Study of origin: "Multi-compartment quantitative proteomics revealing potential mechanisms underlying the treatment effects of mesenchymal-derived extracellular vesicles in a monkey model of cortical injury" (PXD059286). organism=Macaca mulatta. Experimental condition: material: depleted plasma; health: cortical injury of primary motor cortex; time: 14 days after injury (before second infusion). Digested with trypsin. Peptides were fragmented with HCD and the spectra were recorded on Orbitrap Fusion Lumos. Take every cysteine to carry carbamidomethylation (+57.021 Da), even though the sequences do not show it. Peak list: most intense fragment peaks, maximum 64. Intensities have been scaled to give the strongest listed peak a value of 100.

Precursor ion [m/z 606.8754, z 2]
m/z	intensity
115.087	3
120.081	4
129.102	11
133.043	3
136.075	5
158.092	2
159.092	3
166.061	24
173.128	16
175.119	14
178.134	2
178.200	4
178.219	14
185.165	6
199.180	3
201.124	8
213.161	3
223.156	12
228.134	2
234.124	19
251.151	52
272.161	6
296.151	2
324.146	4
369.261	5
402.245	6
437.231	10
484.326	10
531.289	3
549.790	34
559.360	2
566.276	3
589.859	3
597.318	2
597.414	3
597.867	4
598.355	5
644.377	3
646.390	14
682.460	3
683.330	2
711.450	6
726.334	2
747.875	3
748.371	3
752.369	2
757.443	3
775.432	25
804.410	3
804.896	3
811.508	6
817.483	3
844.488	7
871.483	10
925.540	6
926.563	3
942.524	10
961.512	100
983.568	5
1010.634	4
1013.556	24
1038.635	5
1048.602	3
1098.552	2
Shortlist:
* VLRSILENLR: fairly high
Mods: none
Elemental formula: C53H97N17O15
Error: +1.0 ppm
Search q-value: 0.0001
Residues the ladder does not order: V1-L2
Peaks accounted for: 158.092 y1-NH3 | 175.119 y1 | 185.165 a2 | 213.161 b2 | 369.261 b3 | 402.245 y3 | 531.289 y4 | 597.867 precursor-H2O²⁺ | 598.355 precursor-NH3²⁺ | 644.377 y5 | 682.460 b6 | 757.443 y6 | 811.508 b7 | 844.488 y7 | 925.540 b8 | 983.568 y8-NH3 | 1010.634 a9 | 1038.635 b9
Likely interfering peptide: IHWESASLLR (2+, m/z 606.33): 251.151 b2 | 437.231 b3 | 559.360 y5 | 566.276 b4 | 646.390 y6 | 775.432 y7 | 961.512 y8